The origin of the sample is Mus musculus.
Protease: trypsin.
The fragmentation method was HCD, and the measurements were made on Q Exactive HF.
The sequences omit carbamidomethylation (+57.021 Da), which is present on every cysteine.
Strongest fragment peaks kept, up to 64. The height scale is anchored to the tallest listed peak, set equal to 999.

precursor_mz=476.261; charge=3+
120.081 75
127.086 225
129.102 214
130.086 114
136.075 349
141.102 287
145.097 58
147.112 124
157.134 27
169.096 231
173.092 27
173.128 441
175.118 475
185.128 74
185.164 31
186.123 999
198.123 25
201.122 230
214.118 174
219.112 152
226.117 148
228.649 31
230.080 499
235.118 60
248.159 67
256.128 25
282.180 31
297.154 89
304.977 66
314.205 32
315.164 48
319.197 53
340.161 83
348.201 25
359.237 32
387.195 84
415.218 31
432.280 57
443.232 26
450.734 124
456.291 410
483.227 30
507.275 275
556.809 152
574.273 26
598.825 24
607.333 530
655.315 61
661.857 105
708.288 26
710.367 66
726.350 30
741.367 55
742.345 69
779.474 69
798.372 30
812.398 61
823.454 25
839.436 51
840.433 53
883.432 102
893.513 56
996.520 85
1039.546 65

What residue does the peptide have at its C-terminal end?
It is arginine (R).

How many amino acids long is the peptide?
Residue count: 13.

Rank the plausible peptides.
  NVTVLAATNRPDR (99%)

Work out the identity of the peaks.
y(1) at 175.118, a(2) at 186.123, b(2) at 214.118, b(3)-H2O at 297.154, internal-TVL at 314.205, b(3) at 315.164, y(3) at 387.195, y(7)(2+) at 415.218, internal-ATNR at 443.232, y(8)(2+) at 450.734, internal-NRPD at 483.227, y(9)(2+) at 507.275, y(10)(2+) at 556.809, y(11)-NH3(2+) at 598.825, y(11)(2+) at 607.333, y(6)-NH3 at 741.367, y(7)-NH3 at 812.398, y(8)-NH3 at 883.432, y(9)-NH3 at 996.520
Probable second peptide in the scan: YM[+15.9949]PQNPHIIATK, 3+, precursor 476.91. Ions: y(1) at 147.112, y(2) at 248.159, y(3) at 319.197, y(4) at 432.280, y(7) at 779.474, y(8) at 893.513